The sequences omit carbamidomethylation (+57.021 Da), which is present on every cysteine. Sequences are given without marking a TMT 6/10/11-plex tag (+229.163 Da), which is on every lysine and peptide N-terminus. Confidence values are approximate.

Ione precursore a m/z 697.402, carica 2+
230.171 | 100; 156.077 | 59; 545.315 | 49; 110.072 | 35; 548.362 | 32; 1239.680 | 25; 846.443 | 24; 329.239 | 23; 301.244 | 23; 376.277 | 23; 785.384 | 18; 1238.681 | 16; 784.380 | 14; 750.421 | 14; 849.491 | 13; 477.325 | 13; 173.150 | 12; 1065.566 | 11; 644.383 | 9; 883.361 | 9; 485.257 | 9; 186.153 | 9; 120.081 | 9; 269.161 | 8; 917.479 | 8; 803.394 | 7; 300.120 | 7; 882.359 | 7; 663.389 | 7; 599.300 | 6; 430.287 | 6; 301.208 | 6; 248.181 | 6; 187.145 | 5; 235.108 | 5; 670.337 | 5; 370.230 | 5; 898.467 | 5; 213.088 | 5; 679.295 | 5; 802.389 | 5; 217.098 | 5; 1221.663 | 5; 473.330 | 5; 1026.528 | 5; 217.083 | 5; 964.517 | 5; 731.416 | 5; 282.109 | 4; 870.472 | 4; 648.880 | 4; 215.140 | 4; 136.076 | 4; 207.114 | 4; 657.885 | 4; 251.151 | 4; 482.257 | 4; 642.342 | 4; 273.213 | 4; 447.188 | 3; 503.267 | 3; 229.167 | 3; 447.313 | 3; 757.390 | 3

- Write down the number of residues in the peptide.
  9 amino acid residues.

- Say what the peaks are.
  376.277	y1 +K
477.325	y2 +T
548.362	y3 +A
663.389	y4 +D
750.421	y5 +S
849.491	y6 +V
964.517	y7 +N[Deamidated]
1065.566	y8 +T
329.239	b1 +V
430.287	b2 +T
545.315	b3 +N[Deamidated]
644.383	b4 +V
731.416	b5 +S
846.443	b6 +D
917.479	b7 +A
301.244	a1
230.171	tag ion

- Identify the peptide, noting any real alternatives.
  1. VTN[Deamidated]VSDATK - 0.99

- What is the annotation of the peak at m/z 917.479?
  Ion: b7. m/z: 917.479. Corresponds to the first 7 residues (VTNVSDA), charge 1+.

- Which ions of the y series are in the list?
  y1, y2, y3, y4, y5, y6, y7 and y8.

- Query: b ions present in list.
  b1, b2, b3, b4, b5, b6 and b7.